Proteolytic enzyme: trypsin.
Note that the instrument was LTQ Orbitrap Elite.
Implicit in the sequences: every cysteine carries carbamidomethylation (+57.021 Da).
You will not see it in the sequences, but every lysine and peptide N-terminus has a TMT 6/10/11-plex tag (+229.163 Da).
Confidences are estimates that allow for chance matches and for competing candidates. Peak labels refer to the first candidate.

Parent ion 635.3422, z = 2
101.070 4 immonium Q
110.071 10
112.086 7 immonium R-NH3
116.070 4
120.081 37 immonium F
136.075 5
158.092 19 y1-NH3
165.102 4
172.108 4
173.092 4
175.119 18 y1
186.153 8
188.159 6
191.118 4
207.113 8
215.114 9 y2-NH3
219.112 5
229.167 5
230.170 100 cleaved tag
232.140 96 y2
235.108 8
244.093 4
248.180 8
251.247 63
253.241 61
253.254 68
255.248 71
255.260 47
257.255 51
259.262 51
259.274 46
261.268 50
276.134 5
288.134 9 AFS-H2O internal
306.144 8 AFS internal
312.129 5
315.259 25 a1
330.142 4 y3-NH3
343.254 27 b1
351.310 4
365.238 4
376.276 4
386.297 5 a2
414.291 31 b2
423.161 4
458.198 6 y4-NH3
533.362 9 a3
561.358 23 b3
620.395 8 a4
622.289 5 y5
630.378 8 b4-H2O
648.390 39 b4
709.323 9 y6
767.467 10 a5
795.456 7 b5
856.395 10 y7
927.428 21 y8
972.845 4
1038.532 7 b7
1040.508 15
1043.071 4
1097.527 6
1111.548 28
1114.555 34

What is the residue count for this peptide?
Peptide length = 9 residues.

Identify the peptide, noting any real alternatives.
LAFSFQDGR, probability 99%

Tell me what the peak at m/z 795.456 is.
The signal at m/z 795.456 corresponds to b5, namely the first 5 residues (LAFSF), charge 1+.

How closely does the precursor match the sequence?
Calculated m/z 635.3431 implies an error of -1.4 ppm.